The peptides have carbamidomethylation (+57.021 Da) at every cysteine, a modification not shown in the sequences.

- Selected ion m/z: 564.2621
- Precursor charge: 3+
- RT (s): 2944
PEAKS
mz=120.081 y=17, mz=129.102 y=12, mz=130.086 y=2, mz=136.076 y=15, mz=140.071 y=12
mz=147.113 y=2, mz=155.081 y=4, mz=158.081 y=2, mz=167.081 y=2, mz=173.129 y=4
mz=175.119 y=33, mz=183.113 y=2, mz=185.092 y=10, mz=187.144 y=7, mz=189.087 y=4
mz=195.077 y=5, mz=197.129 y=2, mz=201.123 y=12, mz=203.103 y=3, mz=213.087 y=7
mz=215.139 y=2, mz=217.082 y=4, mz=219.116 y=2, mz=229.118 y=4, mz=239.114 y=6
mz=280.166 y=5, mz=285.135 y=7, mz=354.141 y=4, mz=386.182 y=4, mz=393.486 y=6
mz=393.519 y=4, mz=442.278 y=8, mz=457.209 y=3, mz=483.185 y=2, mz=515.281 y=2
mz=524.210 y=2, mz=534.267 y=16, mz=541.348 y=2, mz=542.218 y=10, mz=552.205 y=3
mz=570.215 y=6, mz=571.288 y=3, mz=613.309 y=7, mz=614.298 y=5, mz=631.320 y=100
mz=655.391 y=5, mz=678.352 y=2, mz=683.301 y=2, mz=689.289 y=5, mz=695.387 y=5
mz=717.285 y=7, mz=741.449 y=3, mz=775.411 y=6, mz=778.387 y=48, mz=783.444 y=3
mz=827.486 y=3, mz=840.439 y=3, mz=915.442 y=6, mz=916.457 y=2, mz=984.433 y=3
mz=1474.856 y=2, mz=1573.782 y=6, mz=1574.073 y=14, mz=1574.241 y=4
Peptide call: ETLSEDTHFPPFDR (90%)
Formula: C75H107N19O26 | Calculated mass: 1689.7635 Da | Error: +0.6 ppm | Share of listed intensity explained: 61% | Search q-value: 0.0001 | Residues whose order the peaks leave open: E1-T7, P11-D13
Peak labels:
- 631.320: y5
- 778.387: y6
- 175.119: y1
- 120.081: imm(F)
- 534.267: y4
- 201.123: LS internal
- 285.135: HF internal
- 213.087: b2-H2O
- 187.144: TL-CO internal
- 613.309: y5-H2O
- 915.442: y7
- 239.114: TH internal
- 614.298: y5-NH3
- 354.141: DTH internal
- 173.129: LS-CO internal
- 217.082: SE internal
- 386.182: THF internal
- 189.087: SE-CO internal
- 457.209: PPFD internal
- 203.103: a2
- 483.185: EDTH internal
- 197.129: TL-H2O internal
- 183.113: LS-H2O internal
- 215.139: TL internal

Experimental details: The sample derives from Schistosoma mansoni. Digestion enzyme: trypsin.